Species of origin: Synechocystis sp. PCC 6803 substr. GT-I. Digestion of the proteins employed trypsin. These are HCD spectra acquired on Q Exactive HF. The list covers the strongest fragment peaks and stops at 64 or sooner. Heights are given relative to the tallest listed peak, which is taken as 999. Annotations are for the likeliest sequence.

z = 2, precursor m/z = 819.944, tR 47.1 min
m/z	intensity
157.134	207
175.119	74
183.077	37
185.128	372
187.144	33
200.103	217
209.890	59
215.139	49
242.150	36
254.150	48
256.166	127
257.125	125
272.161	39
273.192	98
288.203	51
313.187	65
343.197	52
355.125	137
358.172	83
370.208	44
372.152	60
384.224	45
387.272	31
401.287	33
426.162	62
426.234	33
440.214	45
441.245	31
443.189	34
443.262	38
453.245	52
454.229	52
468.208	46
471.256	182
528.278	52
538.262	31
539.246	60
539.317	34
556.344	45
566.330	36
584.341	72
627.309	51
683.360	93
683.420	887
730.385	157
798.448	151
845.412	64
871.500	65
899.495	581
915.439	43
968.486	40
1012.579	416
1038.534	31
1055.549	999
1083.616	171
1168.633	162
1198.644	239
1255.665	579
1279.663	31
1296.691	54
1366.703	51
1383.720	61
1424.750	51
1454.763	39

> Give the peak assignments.
187.144 = a2; 215.139 = b2; 254.150 = b3-H2O; 257.125 = int. GAQ; 272.161 = b3; 313.187 = int. AQL; 343.197 = b4; 358.172 = int. TGAQ; 370.208 = int. GAQL; 387.272 = y3; 440.214 = int. PLDGG; 443.262 = a5; 453.245 = b5-H2O; 454.229 = b5-NH3; 471.256 = b5; 528.278 = y10++; 556.344 = a6; 566.330 = b6-H2O; 584.341 = b6; 730.385 = y7; 845.412 = y8; 1055.549 = y10; 1168.633 = y11; 1279.663 = y12-NH3; 1296.691 = y12; 1424.750 = y14

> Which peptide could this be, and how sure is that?
ITGAQLPLDGGNDRVI
Assignment confidence: very strong, 99%
Alternatives: none